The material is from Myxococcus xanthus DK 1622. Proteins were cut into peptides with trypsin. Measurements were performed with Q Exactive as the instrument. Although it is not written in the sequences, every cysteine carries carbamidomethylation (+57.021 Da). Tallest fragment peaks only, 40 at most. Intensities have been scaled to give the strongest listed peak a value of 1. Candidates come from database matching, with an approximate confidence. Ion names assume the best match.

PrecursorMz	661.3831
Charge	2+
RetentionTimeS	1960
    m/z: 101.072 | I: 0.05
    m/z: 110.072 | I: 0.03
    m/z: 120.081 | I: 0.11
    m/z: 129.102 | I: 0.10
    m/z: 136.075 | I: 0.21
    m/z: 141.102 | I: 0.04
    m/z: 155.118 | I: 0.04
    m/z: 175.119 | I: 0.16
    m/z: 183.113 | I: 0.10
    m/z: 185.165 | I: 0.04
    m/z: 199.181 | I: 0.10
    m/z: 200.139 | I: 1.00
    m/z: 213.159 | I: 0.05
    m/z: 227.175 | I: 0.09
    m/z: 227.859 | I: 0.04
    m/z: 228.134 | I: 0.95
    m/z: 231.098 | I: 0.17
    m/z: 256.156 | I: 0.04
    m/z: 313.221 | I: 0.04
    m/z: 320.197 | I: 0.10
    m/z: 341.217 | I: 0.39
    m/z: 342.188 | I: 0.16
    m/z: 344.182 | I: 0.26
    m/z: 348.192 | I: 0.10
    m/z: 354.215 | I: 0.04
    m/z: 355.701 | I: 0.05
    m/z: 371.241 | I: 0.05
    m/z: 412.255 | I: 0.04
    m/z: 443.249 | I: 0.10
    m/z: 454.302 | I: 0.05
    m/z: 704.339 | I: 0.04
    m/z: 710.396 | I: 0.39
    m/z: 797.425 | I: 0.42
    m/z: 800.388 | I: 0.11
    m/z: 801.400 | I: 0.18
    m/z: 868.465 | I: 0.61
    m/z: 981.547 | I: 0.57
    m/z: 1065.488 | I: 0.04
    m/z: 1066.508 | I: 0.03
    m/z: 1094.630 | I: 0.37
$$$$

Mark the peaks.
y1 +R at 175.119; y3 +PV at 371.241; y7 at 710.396; y7²⁺ at 355.701; y8 +S at 797.425; y9 +A at 868.465; y10 +I at 981.547; y11 +I at 1094.630; b2 +NI at 228.134; b3 +I at 341.217; b4 +I at 454.302; y3-NH3 at 354.215; a2 at 200.139; a3 at 313.221; internal-II-CO at 199.181; internal-II at 227.175

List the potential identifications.
NIIIASPNGAPVR (prob. 99%)